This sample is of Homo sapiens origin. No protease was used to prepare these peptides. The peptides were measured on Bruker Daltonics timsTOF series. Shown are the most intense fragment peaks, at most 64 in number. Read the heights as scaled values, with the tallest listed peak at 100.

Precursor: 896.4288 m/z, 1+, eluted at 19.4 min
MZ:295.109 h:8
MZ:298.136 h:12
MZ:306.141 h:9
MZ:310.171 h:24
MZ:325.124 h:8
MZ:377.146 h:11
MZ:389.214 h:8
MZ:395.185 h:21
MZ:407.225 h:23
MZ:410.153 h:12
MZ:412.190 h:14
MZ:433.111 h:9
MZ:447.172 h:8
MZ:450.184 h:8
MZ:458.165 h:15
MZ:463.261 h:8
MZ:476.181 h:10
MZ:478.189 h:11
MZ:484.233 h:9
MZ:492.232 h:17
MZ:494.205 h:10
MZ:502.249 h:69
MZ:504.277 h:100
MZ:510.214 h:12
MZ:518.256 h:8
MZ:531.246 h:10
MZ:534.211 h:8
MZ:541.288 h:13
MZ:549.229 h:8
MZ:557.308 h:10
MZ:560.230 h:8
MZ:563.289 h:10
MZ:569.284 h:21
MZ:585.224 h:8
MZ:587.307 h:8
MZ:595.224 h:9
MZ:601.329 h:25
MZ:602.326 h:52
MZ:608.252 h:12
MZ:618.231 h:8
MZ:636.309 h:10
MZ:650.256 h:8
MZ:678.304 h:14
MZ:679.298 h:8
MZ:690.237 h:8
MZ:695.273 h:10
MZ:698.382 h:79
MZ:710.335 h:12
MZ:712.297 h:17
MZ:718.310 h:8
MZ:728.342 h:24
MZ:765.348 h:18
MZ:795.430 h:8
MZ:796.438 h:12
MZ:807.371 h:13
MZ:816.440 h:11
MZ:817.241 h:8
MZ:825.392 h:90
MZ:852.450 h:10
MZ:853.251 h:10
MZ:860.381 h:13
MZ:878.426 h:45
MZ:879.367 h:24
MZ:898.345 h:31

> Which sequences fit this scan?
* APPEPADSL: almost certain, 99%

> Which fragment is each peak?
int. EPA = 298.136, b4 = 395.185, y5-H2O = 484.233, b5 = 492.232, y5 = 502.249, int. PEPAD = 510.214, b6 = 563.289, b7 = 678.304, b7+i = 679.298, y7-H2O = 710.335, y7 = 728.342, b8 = 765.348, y8-H2O = 807.371, y8 = 825.392, parent-H2O = 878.426

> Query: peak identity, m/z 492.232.
m/z 492.232 is assigned as b5, that is, the first 5 residues (APPEP), charge 1+.